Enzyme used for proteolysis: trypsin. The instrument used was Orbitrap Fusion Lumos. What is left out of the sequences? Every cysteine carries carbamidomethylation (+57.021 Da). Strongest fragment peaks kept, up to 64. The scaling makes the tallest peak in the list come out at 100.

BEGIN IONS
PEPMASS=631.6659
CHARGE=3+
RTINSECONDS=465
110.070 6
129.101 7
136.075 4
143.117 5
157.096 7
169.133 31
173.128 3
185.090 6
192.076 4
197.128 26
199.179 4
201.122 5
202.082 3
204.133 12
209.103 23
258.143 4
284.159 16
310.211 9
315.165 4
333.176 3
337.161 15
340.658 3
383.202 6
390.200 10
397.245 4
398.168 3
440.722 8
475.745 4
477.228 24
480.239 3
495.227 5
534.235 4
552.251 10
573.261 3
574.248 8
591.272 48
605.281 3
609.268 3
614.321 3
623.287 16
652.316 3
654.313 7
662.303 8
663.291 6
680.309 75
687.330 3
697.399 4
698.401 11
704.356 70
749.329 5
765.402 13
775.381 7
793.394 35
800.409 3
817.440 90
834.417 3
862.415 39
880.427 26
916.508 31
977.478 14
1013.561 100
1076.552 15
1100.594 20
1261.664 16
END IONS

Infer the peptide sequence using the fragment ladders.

For precursor m/z 631.6659 and charge 3+: neutral mass 1891.976 Da.

y series from the C-terminal end, starting value H2O + H+ (19.018):
y2 204.133: +185.115 = a gap (could be G + K, in either order)
y3 333.176: +129.043 = E
y4 390.200: +57.024 = G
y5 477.228: +87.028 = S
y6 591.272: +114.044 = N
y7 704.356: +113.084 = L/I
y8 817.440: +113.084 = L/I
y9 916.508: +99.068 = V
y10 1013.561: +97.053 = P
y11 1100.594: +87.033 = S
From the final y ion to the full peptide (MH+): 792.39 = a gap (residues unknown)

b series, read from the N-terminus, beginning at a proton (1.007):
b2 209.103: +208.096 = a gap (could be A + H, in either order)
b3 337.161: +128.058 = Q
b5 495.227: +158.066 = a gap (could be A + S, or G + T, in either order)
b6 552.251: +57.024 = G
b7 623.287: +71.036 = A
b8 680.309: +57.022 = G
b9 793.394: +113.085 = L/I
b10 880.427: +87.033 = S
b11 977.478: +97.051 = P
b12 1076.552: +99.074 = V

The steps fix <208.096>Q<158.066>GAGLSPVLLNSGE<185.115>, where a mass stands for residues that they leave open. Read L as L or I.

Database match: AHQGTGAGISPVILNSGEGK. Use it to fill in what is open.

208.096: AH, 208.096 by calculation
158.066: GT, 158.069 by calculation
185.115: GK, 185.116 by calculation
Its calculated mass is 1891.975 Da, and the precursor gives 1891.976.

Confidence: 0.99
Fragment ions: immonium H at 110.070, y1-H2O at 129.101, internal SP-CO at 157.096, internal PV-CO at 169.133, internal IS-CO at 173.128, internal SP at 185.090, internal PV at 197.128, internal IS at 201.122, internal NS at 202.082, y2 at 204.133, b2 at 209.103, internal GIS at 258.143, internal SPV at 284.159, internal PVI at 310.211, y3-H2O at 315.165, y3 at 333.176, b3 at 337.161, b8++ at 340.658, y4 at 390.200, internal ISPV at 397.245, y5 at 477.228, b11-H2O++ at 480.239, b5 at 495.227, b6 at 552.251, y6-H2O at 573.261, y6-NH3 at 574.248, y6 at 591.272, b7-H2O at 605.281, b7 at 623.287, a8 at 652.316, b8-H2O at 662.303, b8 at 680.309, y7-NH3 at 687.330, y7 at 704.356, a9 at 765.402, b9-H2O at 775.381, b9 at 793.394, y8-NH3 at 800.409, y8 at 817.440, b10-H2O at 862.415, b10 at 880.427, y9 at 916.508, b11 at 977.478, y10 at 1013.561, b12 at 1076.552, y11 at 1100.594